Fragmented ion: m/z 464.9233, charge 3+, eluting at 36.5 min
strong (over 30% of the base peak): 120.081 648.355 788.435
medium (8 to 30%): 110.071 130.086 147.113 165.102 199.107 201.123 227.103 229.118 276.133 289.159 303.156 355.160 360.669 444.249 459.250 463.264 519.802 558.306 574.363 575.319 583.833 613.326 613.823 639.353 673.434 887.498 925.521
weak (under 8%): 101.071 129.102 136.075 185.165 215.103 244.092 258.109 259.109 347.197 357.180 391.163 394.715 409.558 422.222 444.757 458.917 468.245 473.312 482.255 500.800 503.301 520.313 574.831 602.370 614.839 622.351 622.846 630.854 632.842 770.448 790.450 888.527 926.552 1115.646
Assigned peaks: 101.071: immonium Q, 110.071: immonium H, 129.102: y1-H2O, 130.086: y1-NH3, 147.113: y1, 199.107: a2, 227.103: b2, 303.156: b5++, 355.160: b3, 360.669: b6++, 458.917: parent-H2O+++, 459.250: parent-NH3+++, 463.264: y8++, 468.245: b4, 519.802: y9++, 574.363: y5, 574.831: y10-H2O++, 575.319: y10-NH3++, 583.833: y10++, 639.353: y11-H2O++, 648.355: y11++, 673.434: y6, 770.448: y7-H2O, 925.521: y8
Putative peptide: PEQIHDVVRATK
Match probability: 99%
Chemical formula: C60H101N19O19 | Explained intensity: 41% | Cleavages seen: 8 of 11 | Taxon: Homo sapiens | Residues the ladder does not order: V8-T11

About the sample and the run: The biological material was derived from Homo sapiens. Fragmentation method: HCD.